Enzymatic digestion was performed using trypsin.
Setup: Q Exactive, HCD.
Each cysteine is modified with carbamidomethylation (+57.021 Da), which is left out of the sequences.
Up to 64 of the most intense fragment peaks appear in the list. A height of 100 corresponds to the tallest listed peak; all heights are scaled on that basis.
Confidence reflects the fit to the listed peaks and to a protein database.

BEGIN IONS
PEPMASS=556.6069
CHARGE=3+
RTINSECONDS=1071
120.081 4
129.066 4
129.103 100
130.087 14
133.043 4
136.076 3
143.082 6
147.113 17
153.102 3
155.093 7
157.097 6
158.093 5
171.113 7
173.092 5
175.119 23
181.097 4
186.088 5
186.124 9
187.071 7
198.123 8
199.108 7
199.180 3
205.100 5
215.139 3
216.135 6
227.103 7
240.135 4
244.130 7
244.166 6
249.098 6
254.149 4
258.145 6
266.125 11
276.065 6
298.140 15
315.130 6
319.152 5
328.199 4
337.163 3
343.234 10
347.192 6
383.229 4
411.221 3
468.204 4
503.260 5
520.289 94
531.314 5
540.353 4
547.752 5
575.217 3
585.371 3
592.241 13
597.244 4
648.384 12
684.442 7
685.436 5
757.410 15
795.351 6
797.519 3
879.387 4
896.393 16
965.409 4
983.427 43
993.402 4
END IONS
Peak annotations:
y1-H2O	129.103
y1-NH3	130.087
y1	147.113
b2-NH3	249.098
y2-H2O	258.145
b2	266.125
b3-H2O	319.152
b3	337.163
y3	347.192
b4	468.204
y5	531.314
b5	597.244
y7	757.410
Plausible peptides:
#1 HQAMEEGKPEAIAEK (prob. 0.99)
Formula: C70H114N20O25S
Precursor mass error: +0.2 ppm
Intensity explained: 31%
Bonds covered: 8 of 14
Neutral mass: 1666.799 Da